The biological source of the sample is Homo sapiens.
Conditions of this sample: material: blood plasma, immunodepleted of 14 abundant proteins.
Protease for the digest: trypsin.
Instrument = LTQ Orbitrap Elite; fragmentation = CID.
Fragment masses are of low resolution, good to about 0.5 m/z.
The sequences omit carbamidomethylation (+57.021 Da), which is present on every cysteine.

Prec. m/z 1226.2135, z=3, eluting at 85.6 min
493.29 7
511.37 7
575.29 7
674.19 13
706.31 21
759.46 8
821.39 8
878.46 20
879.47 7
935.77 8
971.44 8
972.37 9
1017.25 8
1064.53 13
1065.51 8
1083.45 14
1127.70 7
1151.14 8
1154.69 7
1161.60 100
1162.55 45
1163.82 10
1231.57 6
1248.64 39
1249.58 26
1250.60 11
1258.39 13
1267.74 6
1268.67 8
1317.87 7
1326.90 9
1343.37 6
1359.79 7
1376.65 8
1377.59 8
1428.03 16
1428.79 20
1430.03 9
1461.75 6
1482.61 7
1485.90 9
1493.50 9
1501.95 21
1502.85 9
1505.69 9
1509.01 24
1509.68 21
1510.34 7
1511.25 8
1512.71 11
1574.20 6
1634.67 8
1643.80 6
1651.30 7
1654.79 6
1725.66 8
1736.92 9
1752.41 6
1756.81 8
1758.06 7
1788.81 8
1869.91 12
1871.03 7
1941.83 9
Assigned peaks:
ion	m/z
y6	706.31
y7 +D	821.39
y8 +G	878.46
y10 +GE	1064.53
y11 +P	1161.60
y12 +S	1248.64
y13 +Q	1376.65
y14 +E	1505.69
y15 +E	1634.67
y19(2+)	1017.25
y27(2+)	1493.50
b16(2+)	935.77
b17 +A	1941.83
b17(2+)	971.44
b20(2+) +TEE	1151.14
b22(2+) +QS	1258.39
b26(2+)	1428.79
y17-H2O	1788.81
y31-H2O(2+)	1736.92
b5-H2O	511.37
b24-H2O(2+)	1326.90
y10+i	1065.51
y11+i	1162.55
y13+i	1377.59
Call: ADDKVYPGEQ(-nh3)YTYMLLATEEQSPGEGDGNCVTR, 60%
Precursor neutral mass: 3675.619 Da